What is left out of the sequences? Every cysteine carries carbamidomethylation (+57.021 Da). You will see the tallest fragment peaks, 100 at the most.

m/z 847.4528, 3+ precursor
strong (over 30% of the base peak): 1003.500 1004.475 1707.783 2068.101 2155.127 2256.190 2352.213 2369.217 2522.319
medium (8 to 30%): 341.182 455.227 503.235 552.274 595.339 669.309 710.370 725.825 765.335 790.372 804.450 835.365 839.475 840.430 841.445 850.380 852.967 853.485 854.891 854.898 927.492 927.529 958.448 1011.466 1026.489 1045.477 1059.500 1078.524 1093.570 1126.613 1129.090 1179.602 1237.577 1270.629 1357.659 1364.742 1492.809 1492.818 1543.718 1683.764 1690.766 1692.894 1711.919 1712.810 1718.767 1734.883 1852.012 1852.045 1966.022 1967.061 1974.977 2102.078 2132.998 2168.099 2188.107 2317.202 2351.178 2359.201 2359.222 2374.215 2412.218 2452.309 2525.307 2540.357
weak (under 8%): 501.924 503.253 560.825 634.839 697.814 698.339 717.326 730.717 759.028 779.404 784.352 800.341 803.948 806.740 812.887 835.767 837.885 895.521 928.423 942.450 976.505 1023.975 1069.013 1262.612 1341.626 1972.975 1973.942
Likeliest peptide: AVNTSTDFVIQLDNAIKN(+0.98)SYVVK, 75%
Measured neutral mass: 2539.337 Da
Fragment ions: b5-H2O at 455.227; y5 at 595.339; y6 at 710.370; precursor-H2O³⁺ at 841.445; y15²⁺ at 852.967; y12 at 1364.742; y13 at 1492.809; y16 at 1852.012; y17 at 1967.061; y18 at 2068.101; y19 at 2155.127; y20 at 2256.190; y21-H2O at 2352.213; y22-NH3 at 2452.309

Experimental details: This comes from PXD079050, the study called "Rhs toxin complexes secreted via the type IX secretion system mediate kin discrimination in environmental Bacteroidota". Sampled organism(s): Chryseobacterium nematophagum. Experimental condition: material: culture supernatant (secreted proteins); genotype: wild type; time: overnight culture; extract: TCA precipitation. Enzymatic digestion was performed using trypsin. The mass spectrometer used for acquisition was timsTOF HT.